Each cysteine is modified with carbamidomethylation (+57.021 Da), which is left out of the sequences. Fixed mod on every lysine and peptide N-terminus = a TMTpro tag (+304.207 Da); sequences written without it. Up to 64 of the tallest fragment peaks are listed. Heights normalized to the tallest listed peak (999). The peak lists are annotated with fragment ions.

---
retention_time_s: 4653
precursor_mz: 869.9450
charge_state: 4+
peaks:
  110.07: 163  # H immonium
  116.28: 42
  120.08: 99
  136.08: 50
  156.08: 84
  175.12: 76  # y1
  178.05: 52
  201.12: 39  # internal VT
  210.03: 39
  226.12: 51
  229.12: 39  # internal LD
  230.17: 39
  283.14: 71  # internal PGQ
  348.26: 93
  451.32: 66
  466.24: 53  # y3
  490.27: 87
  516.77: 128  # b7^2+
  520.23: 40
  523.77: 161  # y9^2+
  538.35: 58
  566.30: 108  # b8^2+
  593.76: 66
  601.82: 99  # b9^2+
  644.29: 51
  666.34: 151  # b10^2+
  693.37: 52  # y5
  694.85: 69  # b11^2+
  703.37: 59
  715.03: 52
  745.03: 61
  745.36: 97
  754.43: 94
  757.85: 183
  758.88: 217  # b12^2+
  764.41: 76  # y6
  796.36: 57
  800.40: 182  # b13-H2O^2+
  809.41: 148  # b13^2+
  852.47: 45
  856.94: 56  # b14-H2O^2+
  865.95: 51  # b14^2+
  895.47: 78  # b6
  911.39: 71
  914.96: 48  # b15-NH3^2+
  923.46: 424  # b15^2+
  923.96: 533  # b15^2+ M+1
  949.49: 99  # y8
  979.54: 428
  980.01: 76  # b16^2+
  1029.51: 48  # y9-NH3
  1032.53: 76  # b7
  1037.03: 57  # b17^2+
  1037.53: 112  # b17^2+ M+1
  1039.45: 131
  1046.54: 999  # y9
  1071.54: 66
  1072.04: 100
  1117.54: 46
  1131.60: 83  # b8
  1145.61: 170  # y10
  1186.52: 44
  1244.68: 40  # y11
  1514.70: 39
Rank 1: IESSSSHVAEGQTLDLNCVVPGQAQVTW(kyn)R, probability 0.85 / something else, probability 0.15
Mods: oxidation to kynurenine on W28 | Theoretical neutral mass: 3475.7326 Da | Protein: Basement membrane-specific heparan sulfate proteoglycan core protein (Hspg2, E9PZ16) | Protein positions: 2155-2183 | Protein's organism: Mus musculus | Residues whose order the peaks leave open: I1-S6, G22-Q23, Q25-V26, T27-W28

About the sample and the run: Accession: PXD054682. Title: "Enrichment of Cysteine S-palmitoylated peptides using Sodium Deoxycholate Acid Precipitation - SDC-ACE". Species listed for the study: Acyrthosiphon pisum and Mus musculus. Recorded for this sample: material: tissue membrane protein fraction (pooled TMT mix of six tissues); tmt channels: kidney, heart, brain, liver, brown adipose tissue, white adipose tissue (2 replicates each), tissue mixture; extract: SDC-ACE enriched de-palmitoylated peptides; method: TMTpro labelling, high pH RP fractionation, Orbitrap Exploris 480, HCD; fraction: high pH fraction 04. Proteolysis: trypsin. The fragmentation method was HCD.